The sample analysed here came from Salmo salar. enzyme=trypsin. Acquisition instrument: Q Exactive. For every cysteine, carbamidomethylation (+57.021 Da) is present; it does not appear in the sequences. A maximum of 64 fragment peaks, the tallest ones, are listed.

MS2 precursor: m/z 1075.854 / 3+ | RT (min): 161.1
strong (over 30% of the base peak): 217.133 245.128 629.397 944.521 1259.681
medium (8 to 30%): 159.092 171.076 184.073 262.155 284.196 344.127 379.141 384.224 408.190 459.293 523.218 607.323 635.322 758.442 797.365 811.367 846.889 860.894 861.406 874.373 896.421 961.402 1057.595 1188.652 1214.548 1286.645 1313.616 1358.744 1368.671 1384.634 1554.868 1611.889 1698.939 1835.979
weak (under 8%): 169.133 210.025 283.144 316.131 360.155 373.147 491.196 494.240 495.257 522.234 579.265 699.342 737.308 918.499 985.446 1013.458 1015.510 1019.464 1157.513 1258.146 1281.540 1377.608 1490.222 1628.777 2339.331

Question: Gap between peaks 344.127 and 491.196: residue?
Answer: Taking the difference yields 147.069, in agreement with phenylalanine (F), residue mass 147.068.

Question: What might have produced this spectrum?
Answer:
1. DMPFYGGLCAFMHSGPVVAMIWEGLNVVK	secure, 99%

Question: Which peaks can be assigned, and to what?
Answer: 159.092 (imm W), 316.131 (a3), 344.127 (b3), 373.147 (internal WEG), 379.141 (internal CAF), 384.224 (internal GLNV), 408.190 (internal PFY), 459.293 (y4), 491.196 (b4), 522.234 (internal PFYGG), 629.397 (y6), 635.322 (internal PFYGGL), 758.442 (y7), 918.499 (y17++), 944.521 (y8), 1019.464 (b19++), 1057.595 (y9), 1188.652 (y10), 1258.146 (y23++), 1259.681 (y11), 1286.645 (y24++), 1358.744 (y12), 1490.222 (y27++), 1554.868 (y14), 1611.889 (y15), 1698.939 (y16), 1835.979 (y17)

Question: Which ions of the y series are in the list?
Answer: y4, y6, y7, y8, y9, y10, y11, y12, y14, y15, y16, y17, y23, y24 and y27.

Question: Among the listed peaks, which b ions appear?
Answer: b3, b4 and b19.

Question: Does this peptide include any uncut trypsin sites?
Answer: Zero missed sites.

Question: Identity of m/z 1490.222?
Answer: m/z 1490.222: y27++, the last 27 residues (PFYGGLCAFMHSGPVVAMIWEGLNVVK), charge 2+.